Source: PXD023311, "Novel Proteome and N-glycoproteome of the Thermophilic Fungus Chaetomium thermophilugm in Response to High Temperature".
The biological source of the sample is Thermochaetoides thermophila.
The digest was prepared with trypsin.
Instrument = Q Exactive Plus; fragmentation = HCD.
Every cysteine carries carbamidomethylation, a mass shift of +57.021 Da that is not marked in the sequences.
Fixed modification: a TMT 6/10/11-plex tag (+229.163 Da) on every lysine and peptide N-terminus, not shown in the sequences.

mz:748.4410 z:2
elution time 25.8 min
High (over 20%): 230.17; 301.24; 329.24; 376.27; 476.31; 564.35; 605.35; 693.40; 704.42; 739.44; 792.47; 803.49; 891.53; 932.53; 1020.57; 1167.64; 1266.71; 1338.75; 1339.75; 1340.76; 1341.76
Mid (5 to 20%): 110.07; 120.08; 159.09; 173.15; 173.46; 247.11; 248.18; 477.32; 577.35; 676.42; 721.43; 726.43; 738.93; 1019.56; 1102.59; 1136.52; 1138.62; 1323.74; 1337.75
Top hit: VFEVVESTK
ID confidence: 0.99
Next best: -
Modified residues: only the fixed ones
Precursor mass error: -1.7 ppm
Share of listed intensity explained: 70%
Bonds covered: 8 of 8
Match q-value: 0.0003
Taxon: Chaetomium thermophilum
Observed mass: 1494.867 Da
Explained peaks: 230.17 = intact tag; 1167.64 = y8; 605.35 = b3; 329.24 = b1; 792.47 = y5; 704.42 = b4; 693.40 = y4; 564.35 = y3; 891.53 = y6; 1020.57 = y7; 932.53 = b6; 803.49 = b5; 301.24 = a1; 376.27 = y1; 739.44 = precursor-H2O++; 476.31 = b2; 477.32 = y2; 1019.56 = b7; 577.35 = a3; 676.42 = a4; 120.08 = immonium F; 1102.59 = b8-H2O